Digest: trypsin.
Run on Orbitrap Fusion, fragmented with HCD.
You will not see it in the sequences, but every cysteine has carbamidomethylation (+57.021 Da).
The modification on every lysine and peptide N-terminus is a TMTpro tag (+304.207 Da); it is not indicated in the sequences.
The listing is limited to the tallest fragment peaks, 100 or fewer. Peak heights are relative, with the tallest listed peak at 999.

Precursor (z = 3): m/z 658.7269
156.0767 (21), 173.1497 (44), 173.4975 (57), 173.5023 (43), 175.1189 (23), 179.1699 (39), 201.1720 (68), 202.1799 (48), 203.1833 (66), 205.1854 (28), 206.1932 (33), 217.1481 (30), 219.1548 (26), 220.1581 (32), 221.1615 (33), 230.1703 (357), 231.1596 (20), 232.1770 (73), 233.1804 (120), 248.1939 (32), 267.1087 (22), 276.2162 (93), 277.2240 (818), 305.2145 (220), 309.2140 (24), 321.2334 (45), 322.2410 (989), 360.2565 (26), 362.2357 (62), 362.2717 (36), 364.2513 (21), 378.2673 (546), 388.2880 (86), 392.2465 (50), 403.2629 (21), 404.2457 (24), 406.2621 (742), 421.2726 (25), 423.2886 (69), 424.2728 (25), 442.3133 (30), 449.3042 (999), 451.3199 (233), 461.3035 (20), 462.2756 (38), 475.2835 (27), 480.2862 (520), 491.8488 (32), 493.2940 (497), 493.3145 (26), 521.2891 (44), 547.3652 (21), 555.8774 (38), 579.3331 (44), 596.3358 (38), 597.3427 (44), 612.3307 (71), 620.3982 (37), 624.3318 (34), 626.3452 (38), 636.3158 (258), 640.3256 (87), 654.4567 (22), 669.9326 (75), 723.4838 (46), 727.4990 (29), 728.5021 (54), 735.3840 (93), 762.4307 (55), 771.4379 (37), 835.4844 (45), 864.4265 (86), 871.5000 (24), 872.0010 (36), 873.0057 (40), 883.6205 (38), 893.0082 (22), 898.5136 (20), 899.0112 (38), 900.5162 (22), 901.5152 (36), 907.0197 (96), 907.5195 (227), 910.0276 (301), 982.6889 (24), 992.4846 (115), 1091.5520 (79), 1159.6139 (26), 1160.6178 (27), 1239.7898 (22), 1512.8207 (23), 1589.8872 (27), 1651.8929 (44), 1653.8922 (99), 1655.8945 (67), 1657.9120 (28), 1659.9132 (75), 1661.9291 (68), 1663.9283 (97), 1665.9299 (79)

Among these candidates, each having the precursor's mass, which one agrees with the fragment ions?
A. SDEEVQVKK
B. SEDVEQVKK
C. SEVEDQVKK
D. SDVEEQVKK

Candidate B.

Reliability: 99%
Fragment matches: y1 451.3199; y2 883.6205; y2 2+ 442.3133; y3 982.6889; y3 2+ 491.8488; y4 2+ 555.8774; y5 1239.7898; y5 2+ 620.3982; y6 2+ 669.9326; b1 392.2465; b2 521.2891; b3 636.3158; b4 735.3840; b5 864.4265; b6 992.4846; b7 1091.5520; b8 2+ 762.4307; y4-NH3 2+ 547.3652; a1 364.2513; a2 493.2940; cleaved tag 305.2145